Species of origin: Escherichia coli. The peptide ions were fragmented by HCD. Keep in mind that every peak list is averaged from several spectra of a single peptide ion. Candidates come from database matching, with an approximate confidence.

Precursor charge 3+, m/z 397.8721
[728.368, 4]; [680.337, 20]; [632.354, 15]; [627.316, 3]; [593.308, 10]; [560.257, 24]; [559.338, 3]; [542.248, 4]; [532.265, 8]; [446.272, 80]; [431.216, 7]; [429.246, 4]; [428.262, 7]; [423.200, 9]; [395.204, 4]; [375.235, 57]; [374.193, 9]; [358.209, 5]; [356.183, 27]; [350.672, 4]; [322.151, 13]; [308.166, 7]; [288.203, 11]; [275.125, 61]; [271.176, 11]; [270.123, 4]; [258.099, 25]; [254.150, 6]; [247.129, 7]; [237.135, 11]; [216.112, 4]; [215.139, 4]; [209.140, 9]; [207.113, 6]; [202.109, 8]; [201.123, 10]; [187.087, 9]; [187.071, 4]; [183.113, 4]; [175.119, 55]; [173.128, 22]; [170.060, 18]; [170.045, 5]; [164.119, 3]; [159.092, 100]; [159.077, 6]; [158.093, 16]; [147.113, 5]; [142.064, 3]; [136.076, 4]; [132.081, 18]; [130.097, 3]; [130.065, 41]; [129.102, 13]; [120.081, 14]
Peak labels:
| m/z | ion |
|---|---|
| 175.119 | y1 |
| 288.203 | y2 |
| 375.235 | y3 |
| 446.272 | y4 |
| 632.354 | y5 |
| 275.125 | b2 |
| 374.193 | b3 |
| 431.216 | b4 |
| 216.112 | b4^2+ |
| 560.257 | b5 |
| 158.093 | y1-NH3 |
| 271.176 | y2-NH3 |
| 358.209 | y3-NH3 |
| 428.262 | y4-H2O |
| 429.246 | y4-NH3 |
| 308.166 | y5-NH3^2+ |
| 356.183 | b3-H2O |
| 542.248 | b5-H2O |
| 247.129 | a2 |
| 532.265 | a5 |
| 159.077 | int(AS) |
| 173.128 | int(SL-CO) |
| 183.113 | int(SL-H2O) |
| 187.071 | int(GE) |
| 201.123 | int(SL) |
| 209.140 | int(HV-CO) |
| 237.135 | int(HV) |
| 423.200 | int(HVGE) |
| 159.092 | Imm-W |
Best candidate: HHVGEWASLR, confident
Modifications: none | Theoretical neutral mass: 1190.5945 Da | Order not fixed by the main ion series: none